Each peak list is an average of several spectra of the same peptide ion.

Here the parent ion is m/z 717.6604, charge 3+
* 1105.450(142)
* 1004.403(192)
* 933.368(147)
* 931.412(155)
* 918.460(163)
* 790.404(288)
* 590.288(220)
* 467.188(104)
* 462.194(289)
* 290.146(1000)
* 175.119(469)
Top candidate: MREC(cam)NNQATQQSLKGDDR
Probability correct: 0.99
Formula: C82H139N31O33S2; Share of listed intensity explained: 100%; From protein: Phosphate starvation-inducible protein PsiF (psiF, P0AFM4); Residues: 77-94; Organism: Escherichia coli
Assignments:
290.15 y(2)+
175.12 y(1)+
462.19 y(4)+
790.40 y(7)+
590.29 y(5)+
1004.40 b(8)+
918.46 y(8)+
931.41 b(16)++
933.37 b(7)+
1105.45 b(9)+
467.19 b(7)++

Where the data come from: The biological material was derived from Escherichia coli. Ions fragmented via HCD.